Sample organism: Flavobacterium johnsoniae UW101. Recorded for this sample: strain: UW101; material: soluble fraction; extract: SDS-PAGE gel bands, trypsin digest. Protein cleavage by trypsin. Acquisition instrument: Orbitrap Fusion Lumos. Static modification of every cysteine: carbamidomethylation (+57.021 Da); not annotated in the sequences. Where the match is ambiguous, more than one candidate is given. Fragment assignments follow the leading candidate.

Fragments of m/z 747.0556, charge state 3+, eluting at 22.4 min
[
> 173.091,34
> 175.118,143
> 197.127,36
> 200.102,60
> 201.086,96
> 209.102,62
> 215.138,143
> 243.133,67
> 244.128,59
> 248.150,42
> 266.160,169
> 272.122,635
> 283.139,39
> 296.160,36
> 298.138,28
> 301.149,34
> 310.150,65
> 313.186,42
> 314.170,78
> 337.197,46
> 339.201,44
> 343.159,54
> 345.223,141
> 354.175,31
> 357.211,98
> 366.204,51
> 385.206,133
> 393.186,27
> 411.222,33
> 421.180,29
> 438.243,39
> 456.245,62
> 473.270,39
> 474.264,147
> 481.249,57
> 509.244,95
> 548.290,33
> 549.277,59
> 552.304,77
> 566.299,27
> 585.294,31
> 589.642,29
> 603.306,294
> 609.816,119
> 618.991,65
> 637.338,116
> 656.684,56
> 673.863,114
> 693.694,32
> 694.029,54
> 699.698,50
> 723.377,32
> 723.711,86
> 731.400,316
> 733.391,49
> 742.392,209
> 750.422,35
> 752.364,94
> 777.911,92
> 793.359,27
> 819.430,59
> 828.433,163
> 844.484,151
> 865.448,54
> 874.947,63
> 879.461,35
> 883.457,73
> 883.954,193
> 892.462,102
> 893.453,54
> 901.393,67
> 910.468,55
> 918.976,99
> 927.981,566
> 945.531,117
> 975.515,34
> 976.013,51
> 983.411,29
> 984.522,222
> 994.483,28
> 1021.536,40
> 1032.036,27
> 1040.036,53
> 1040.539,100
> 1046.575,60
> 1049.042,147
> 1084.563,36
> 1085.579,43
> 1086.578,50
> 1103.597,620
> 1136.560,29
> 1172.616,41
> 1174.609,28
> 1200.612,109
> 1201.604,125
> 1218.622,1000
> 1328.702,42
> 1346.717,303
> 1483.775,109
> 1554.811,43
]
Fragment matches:
| m/z | ion |
|---|---|
| 175.118 | y_1 |
| 345.223 | y_3 |
| 474.264 | y_4 |
| 603.306 | y_5 |
| 731.400 | y_6 |
| 366.204 | y_6++ |
| 844.484 | y_7 |
| 945.531 | y_8 |
| 473.270 | y_8++ |
| 1046.575 | y_9 |
| 1103.597 | y_10 |
| 552.304 | y_10++ |
| 1218.622 | y_11 |
| 609.816 | y_11++ |
| 1346.717 | y_12 |
| 673.863 | y_12++ |
| 1483.775 | y_13 |
| 742.392 | y_13++ |
| 1554.811 | y_14 |
| 777.911 | y_14++ |
| 828.433 | y_15++ |
| 892.462 | y_16++ |
| 927.981 | y_17++ |
| 984.522 | y_18++ |
| 656.684 | y_18+++ |
| 1049.042 | y_19++ |
| 699.698 | y_19+++ |
| 1084.563 | y_20++ |
| 723.377 | y_20+++ |
| 272.122 | b_3 |
| 385.206 | b_4 |
| 456.245 | b_5 |
| 1021.536 | b_10 |
| 1136.560 | b_11 |
| 883.457 | b_17++ |
| 585.294 | y_5-H2O |
| 1085.579 | y_10-H2O |
| 1086.578 | y_10-NH3 |
| 1200.612 | y_11-H2O |
| 1201.604 | y_11-NH3 |
| 1328.702 | y_12-H2O |
| 733.391 | y_13-H2O++ |
| 819.430 | y_15-H2O++ |
| 883.954 | y_16-NH3++ |
| 918.976 | y_17-H2O++ |
| 975.515 | y_18-H2O++ |
| 976.013 | y_18-NH3++ |
| 1040.036 | y_19-H2O++ |
| 1040.539 | y_19-NH3++ |
| 874.947 | b_17-NH3++ |
| 244.128 | a_3 |
| 357.211 | a_4 |
| 173.091 | int. TA |
| 197.127 | int. TL-H2O |
| 200.102 | int. AQ |
| 201.086 | int. AE |
| 209.102 | int. AH |
| 215.138 | int. TL |
| 243.133 | int. EI |
| 266.160 | int. HK |
| 283.139 | int. AQT-H2O |
| 296.160 | int. AEI-H2O |
| 301.149 | int. AQT |
| 310.150 | int. TAH |
| 313.186 | int. IAQ |
| 314.170 | int. AEI |
| 337.197 | int. AHK |
| 438.243 | int. TAHK |
Call: AAEIAQTAHKN(deam)GTTLKEEAVR (99%)
Precursor mass error: -6.9 ppm | Explained intensity: 85% | Bonds covered: 19 of 20 | Protein match: Fumarate hydratase class II (fumC, A5FAJ1) | Position in protein: 422-442 | Taxon: Flavobacterium johnsoniae | Precursor neutral mass: 2238.145 Da